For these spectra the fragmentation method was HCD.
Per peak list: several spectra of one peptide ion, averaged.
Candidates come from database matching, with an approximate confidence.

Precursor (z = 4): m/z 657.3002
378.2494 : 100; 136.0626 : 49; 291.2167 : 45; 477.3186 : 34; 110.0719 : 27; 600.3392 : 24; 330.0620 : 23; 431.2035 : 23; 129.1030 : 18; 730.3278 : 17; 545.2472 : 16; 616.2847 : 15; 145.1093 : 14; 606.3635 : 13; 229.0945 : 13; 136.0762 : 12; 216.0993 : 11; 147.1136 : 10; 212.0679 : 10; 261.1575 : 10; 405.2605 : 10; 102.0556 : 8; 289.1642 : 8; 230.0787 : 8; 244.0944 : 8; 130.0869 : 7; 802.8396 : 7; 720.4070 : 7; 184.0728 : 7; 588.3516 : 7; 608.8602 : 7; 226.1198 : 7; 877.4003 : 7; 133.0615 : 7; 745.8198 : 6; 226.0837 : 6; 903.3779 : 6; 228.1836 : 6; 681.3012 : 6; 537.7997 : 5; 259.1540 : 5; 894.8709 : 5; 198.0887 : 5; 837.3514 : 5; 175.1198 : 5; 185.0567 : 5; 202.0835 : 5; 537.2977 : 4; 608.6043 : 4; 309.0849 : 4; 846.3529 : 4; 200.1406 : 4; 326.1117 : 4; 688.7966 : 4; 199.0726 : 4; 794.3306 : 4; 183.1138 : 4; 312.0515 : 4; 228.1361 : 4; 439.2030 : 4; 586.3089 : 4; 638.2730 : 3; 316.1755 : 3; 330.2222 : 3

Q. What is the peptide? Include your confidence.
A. (itraq4)-GNDNANFTC(cam)HTNNSNTNEVSK(itraq4) [confident, 99%]

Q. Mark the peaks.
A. 102.0556 imm E, 110.0719 imm H, 145.1093 cleaved tag, 184.0728 internal NS-H2O, 198.0887 internal TN-H2O, 202.0835 internal NS, 216.0993 internal TN, 226.0837 internal NE-H2O, 229.0945 internal NN, 230.0787 internal ND, 244.0944 internal NE, 291.2167 y1, 316.1755 b2, 378.2494 y2, 431.2035 b3, 477.3186 y3, 545.2472 b4, 588.3516 y4-H2O, 606.3635 y4, 616.2847 b5, 638.2730 b10²⁺, 688.7966 b11²⁺, 720.4070 y5, 730.3278 b6, 745.8198 b12²⁺, 794.3306 b13-NH3²⁺, 802.8396 b13²⁺, 837.3514 b14-H2O²⁺, 846.3529 b14²⁺, 877.4003 b7, 894.8709 b15-NH3²⁺, 903.3779 b15²⁺

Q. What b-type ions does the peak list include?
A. b2, b3, b4, b5, b6, b7, b10, b11, b12, b13, b14 and b15.

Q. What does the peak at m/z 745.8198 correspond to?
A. The peak at m/z 745.8198 comes from b12²⁺, that is, the first 12 residues (GNDNANFTCHTN), charge 2+.

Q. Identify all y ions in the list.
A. y1, y2, y3, y4 and y5.